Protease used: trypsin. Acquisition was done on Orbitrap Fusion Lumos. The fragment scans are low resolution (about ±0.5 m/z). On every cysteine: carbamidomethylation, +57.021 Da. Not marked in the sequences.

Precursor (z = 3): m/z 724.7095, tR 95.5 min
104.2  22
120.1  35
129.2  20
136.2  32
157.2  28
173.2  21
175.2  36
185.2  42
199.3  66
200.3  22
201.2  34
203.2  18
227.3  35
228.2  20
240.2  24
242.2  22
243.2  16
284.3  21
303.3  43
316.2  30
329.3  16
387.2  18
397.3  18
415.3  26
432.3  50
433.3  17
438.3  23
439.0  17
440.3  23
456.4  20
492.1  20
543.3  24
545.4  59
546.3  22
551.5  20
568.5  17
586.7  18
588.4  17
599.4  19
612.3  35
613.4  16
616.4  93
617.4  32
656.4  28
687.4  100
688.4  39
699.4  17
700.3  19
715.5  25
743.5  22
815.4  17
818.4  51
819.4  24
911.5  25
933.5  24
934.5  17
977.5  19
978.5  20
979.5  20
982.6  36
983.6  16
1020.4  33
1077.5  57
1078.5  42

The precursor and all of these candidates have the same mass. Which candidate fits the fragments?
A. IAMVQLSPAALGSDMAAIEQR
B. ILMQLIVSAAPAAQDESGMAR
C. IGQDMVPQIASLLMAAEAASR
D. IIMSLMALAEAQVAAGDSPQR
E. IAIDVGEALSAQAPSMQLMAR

Candidate A. A count of matched b and y ions gives 20 for A, 3 for B, 3 for C, 4 for D and 3 for E.

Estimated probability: 99%
Interpreted peaks: y(1) 175.2, y(2) 303.3, y(3) 432.3, y(4) 545.4, y(5) 616.4, y(6) 687.4, y(7) 818.4, y(8) 933.5, y(9) 1020.4, y(10) 1077.5, y(14) 2+ 715.5, y(16) 2+ 815.4, b(2) 185.2, b(3) 316.2, b(4) 415.3, b(5) 543.3, b(6) 656.4, b(7) 743.5, b(9) 911.5, b(10) 982.6, b(10) 2+ 492.1, y(5)-NH3 599.4, b(4)-H2O 397.3, a(4) 387.2, a(2) or y(1)-H2O 157.2, immonium M 104.2, y(3) 13C 433.3, y(4) 13C 546.3, y(5) 13C 617.4, y(6) 13C 688.4, y(7) 13C 819.4, y(8) 13C 934.5, b(10) 13C 983.6, y(10) 13C 1078.5